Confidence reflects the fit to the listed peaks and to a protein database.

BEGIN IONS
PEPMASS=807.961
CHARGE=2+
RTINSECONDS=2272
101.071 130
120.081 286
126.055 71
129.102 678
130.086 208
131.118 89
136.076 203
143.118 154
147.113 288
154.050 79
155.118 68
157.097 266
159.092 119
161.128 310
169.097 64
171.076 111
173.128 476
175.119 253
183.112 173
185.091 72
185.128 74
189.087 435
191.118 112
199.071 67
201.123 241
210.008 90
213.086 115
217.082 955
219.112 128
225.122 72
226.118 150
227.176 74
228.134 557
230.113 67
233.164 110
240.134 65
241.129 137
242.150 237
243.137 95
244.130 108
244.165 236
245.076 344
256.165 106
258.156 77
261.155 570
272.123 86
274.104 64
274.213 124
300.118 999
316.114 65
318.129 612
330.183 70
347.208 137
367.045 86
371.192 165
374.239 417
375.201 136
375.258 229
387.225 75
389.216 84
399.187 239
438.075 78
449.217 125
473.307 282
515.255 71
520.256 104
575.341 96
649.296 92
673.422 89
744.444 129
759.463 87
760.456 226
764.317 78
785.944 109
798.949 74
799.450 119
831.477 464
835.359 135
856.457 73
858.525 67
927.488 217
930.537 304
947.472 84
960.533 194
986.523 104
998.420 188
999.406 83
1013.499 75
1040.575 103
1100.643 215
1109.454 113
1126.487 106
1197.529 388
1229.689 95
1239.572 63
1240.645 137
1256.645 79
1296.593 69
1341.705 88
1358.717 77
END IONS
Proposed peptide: unknown

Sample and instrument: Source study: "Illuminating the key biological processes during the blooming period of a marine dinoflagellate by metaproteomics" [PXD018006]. Organism(s): Prorocentrum donghaiense. Sample conditions: material: cells (field phytoplankton); setting: coastal sea, dinoflagellate bloom area; extract: tryptic peptides, high-pH reversed-phase fraction. The protein sample was treated with trypsin for digestion. Precursors were fragmented using HCD; instrument: Q Exactive HF.